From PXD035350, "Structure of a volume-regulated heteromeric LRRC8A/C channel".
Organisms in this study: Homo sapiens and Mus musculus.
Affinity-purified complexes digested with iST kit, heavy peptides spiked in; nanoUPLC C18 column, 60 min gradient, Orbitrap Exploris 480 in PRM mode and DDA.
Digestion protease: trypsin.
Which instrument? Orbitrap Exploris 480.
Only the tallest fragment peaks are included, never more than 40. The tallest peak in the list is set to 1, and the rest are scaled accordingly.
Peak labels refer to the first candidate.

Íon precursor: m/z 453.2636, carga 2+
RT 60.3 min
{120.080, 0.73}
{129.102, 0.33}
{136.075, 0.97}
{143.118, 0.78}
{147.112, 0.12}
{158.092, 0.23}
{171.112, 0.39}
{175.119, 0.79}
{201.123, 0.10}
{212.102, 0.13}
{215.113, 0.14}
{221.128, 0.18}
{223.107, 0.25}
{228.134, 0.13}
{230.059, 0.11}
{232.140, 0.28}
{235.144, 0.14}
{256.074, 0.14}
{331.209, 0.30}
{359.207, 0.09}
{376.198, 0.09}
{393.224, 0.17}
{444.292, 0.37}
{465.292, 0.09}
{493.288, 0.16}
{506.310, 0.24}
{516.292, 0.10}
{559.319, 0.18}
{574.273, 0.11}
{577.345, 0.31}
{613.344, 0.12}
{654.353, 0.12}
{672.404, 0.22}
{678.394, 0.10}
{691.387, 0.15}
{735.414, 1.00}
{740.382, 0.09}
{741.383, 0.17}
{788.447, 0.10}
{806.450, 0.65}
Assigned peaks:
120.080: F immonium
143.118: a2
158.092: y1-NH3
171.112: b2
175.119: y1
228.134: b3
359.207: y7-H2O²⁺
376.198: y3-NH3
393.224: y3
506.310: y4
577.345: y5
678.394: y6
735.414: y7
788.447: y8-H2O
806.450: y8
Best candidate: VAGTALAFR (prob. 99%)
PTMs: none | Chemical formula: C41H68N12O11 | Theoretical neutral mass: 904.5131 Da | Precursor mass error: -0.4 ppm | Intensity explained: 53% | Bonds covered: 7 of 8 | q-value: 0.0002 | Order not shown by the fragments: A7-F8